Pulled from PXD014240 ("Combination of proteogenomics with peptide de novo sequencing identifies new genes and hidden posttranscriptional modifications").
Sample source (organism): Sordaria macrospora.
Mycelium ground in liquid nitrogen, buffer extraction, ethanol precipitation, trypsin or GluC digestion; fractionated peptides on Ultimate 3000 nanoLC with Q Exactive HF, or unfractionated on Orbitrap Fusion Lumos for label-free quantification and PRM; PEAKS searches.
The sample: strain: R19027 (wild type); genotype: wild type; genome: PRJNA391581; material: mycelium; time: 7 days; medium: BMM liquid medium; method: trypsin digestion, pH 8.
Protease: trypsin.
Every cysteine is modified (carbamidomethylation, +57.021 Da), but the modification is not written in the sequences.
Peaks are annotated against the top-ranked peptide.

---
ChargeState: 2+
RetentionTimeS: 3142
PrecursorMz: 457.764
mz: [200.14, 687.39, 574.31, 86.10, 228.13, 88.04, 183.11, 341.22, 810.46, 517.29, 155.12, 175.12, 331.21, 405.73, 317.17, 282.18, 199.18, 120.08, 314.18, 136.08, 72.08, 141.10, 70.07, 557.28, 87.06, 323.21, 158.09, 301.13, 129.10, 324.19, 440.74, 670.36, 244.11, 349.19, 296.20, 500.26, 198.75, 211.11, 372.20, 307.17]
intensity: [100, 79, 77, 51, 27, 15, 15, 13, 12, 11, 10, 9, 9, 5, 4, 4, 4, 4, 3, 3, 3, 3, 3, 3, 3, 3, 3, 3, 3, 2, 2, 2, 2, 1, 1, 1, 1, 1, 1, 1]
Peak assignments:
y1 +R	175.12
y3 +GV	331.21
y4 +W	517.29
y5 +G	574.31
y6 +L	687.39
b2 +NL	228.13
b3 +L	341.22
y1-NH3	158.09
y3-NH3	314.18
y4-NH3	500.26
y5-NH3	557.28
y6-NH3	670.36
b2-NH3	211.11
b3-H2O	323.21
b3-NH3	324.19
a1	87.06
a2	200.14
int. GW	244.11
int. GWG	301.13
immonium V	72.08
immonium L/I	86.10
Peptide matches:
* NLLGWGVR, 0.99
Modifications: none
Elemental formula: C42H67N13O10
Intensity explained: 81%
Cleavages seen: 5 of 7
Order not shown by the fragments: N1-L2, G6-V7